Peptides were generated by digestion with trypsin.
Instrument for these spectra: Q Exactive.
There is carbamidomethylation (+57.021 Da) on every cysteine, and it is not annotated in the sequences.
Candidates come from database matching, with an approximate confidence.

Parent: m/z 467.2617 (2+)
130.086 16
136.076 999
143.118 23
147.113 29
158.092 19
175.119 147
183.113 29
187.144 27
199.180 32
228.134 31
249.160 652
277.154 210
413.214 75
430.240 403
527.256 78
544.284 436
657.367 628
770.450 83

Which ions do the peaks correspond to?
y1 +R (175.119), y4 +PTG (430.240), y5 +N (544.284), y6 +I (657.367), y7 +L (770.450), b2 +YL (277.154), y1-17 (158.092), y4-17 (413.214), y5-17 (527.256), a2 (249.160), int IN (228.134), immonium Y (136.076)

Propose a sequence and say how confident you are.
YLINPTGR
Conf.: 99%
Could also be: nothing close

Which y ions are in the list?
y1, y4, y5, y6 and y7.

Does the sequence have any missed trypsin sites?
None.